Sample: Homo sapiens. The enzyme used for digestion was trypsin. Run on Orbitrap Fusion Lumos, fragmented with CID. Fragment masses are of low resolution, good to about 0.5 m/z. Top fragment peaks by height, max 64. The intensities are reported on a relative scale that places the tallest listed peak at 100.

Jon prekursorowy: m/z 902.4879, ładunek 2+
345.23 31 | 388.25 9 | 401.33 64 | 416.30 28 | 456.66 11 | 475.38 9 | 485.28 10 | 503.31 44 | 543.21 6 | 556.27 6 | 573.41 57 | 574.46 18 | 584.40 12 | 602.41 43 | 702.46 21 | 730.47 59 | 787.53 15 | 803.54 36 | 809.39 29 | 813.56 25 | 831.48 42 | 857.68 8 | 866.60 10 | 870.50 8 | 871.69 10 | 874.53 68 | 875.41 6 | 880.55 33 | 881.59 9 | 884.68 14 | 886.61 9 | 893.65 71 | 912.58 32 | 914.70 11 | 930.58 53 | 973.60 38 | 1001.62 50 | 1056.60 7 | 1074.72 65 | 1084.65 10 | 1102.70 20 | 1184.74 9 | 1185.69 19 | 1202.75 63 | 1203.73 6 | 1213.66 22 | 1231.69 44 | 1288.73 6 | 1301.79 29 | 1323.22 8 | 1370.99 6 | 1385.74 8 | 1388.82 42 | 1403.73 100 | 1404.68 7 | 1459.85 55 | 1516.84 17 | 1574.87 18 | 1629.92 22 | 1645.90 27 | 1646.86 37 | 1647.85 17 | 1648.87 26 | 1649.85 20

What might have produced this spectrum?
(tmt)-DASVQTVATEGDLLR
Chance of being right: 0.99

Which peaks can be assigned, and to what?
1403.73 → b12
893.65 → prec-H2O^2
874.53 → y8
1074.72 → y10
401.33 → y3
1202.75 → y11
730.47 → b5
573.41 → y5
1459.85 → y14
930.58 → b7
1001.62 → b8
1231.69 → b10
503.31 → b3
602.41 → b4
1388.82 → y13
831.48 → b6
973.60 → y9
803.54 → y7
912.58 → b7-H2O
345.23 → b1
1301.79 → y12
416.30 → b2
813.56 → b6-H2O
1213.66 → b10-H2O
1629.92 → b14
702.46 → y6
1102.70 → b9
1185.69 → y11-NH3
1516.84 → b13
584.40 → b4-H2O
1084.65 → b9-H2O
485.28 → b3-H2O
388.25 → a2
475.38 → a3
1184.74 → y11-H2O
1385.74 → b12-H2O
857.68 → y8-NH3
1056.60 → y10-H2O
1404.68 → b12 isotope
875.41 → y8 isotope
1370.99 → y13-H2O
556.27 → y5-NH3
1288.73 → b11

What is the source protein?
CDK5 regulatory subunit-associated protein 2 (CDK5RAP2, Q96SN8), residues 870 to 884.

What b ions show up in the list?
b1, b2, b3, b4, b5, b6, b7, b8, b9, b10, b11, b12, b13 and b14.